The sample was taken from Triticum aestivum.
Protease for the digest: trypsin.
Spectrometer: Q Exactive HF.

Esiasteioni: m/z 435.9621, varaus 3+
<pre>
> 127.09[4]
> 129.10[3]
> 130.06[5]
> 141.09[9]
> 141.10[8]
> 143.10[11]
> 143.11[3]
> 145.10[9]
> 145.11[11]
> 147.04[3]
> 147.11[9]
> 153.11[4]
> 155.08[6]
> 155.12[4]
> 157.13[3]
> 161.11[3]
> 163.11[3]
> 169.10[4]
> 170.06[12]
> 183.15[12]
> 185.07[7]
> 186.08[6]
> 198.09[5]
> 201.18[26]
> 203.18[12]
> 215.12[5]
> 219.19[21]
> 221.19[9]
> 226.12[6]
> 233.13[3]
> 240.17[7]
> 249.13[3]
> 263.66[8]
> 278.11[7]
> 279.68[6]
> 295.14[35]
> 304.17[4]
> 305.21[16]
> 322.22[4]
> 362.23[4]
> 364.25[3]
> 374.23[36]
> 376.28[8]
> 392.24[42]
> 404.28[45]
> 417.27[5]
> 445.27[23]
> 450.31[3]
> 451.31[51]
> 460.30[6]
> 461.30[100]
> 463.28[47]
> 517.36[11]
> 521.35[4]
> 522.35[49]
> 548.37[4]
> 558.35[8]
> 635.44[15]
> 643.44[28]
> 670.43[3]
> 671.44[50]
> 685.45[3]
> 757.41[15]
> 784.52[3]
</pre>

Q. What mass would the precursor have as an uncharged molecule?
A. The expression (m/z − 1.00728) × 3 evaluates to 1304.864 Da.

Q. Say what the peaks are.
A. 305.21 = intact tag | 376.28 = a_1 | 404.28 = b_1 | 451.31 = y_1 | 461.30 = b_2 | 522.35 = y_2 | 558.35 = b_3 | 635.44 = y_3 | 643.44 = a_4 | 671.44 = b_4 | 784.52 = b_5

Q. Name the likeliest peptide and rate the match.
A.
1) [iTRAQ8plex]-VGPIIAK[iTRAQ8plex] (near certain, 99%)

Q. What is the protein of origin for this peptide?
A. STI1 domain-containing protein (CFC21_085744, A0A9R1L8X7), residues 468 to 474; the same sequence is also encoded elsewhere (other genes: 2).